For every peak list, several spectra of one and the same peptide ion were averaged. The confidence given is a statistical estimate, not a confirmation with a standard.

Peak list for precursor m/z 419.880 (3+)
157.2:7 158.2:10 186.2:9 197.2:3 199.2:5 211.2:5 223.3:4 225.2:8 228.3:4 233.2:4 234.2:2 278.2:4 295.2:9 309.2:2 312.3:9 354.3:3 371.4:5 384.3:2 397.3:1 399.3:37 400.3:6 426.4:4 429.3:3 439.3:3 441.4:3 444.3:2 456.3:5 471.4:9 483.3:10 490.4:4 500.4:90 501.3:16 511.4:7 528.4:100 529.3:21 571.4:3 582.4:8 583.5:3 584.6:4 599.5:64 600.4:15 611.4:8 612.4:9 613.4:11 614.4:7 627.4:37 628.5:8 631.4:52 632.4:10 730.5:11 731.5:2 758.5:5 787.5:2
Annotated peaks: 528.4 = b5 | 500.4 = y4 | 631.4 = y5 | 627.4 = b6 | 399.3 = y3 | 529.3 = b5 isotope | 501.3 = y4 isotope | 730.5 = y6 | 613.4 = y5-H2O | 483.3 = y4-NH3 | 632.4 = y5 isotope | 158.2 = y1-NH3 | 312.3 = y2 | 471.4 = b4 | 295.2 = y2-NH3 | 628.5 = b6 isotope | 511.4 = b5-NH3 | 400.3 = y3 isotope | 758.5 = b7 | 228.3 = b2 | 731.5 = y6 isotope | 787.5 = y7
Putative peptide: RAGWGVMTSHR (prob. 99%)
Mods: none
Chemical formula: C53H84N20O14S
Calculated mass: 1256.6197 Da
Share of listed intensity explained: 69%
Backbone bonds with an ion: 7 of 10
Residues whose order the peaks leave open: R1-A2, G3-W4, H10-R11

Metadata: In terms of species, the sample is from Zea mays. Fragmentation mode: HCD. Fragment tolerance: 0.5 m/z.